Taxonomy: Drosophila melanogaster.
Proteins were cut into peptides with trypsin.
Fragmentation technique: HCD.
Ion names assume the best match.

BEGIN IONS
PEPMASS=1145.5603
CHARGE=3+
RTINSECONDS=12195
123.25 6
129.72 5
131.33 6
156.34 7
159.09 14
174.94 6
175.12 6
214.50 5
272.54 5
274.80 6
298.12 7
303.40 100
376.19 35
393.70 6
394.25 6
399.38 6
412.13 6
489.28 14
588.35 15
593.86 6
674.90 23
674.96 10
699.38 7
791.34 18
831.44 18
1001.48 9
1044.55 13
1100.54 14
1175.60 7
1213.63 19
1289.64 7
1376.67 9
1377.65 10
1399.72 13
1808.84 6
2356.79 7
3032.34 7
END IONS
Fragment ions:
mz,ion
159.09,immonium W
175.12,y1+
376.19,y3+
489.28,y4+
588.35,y5+
699.38,y6-H2O+
791.34,b6+
831.44,y7+
1001.48,b8+
1044.55,y9+
1100.54,b9+
1175.60,y10+
1213.63,b10+
1289.64,y11+
1376.67,y12+
1399.72,b11+
Interpretation: LYDDHFPLVIWQTGSGTQSNMNVNEVISNR
Confidence in the match: 0.90
Mods: none; Elemental formula: C150H228N42O49S; Mass error: +6.7 ppm; From protein: fumarate hydratase (Fum1, Q8SXM1); Measured neutral mass: 3433.659 Da; Stretches of unproven order: L1-F6, P7-L8, Q12-Q18, N22-V23, N24-E25, S28-N29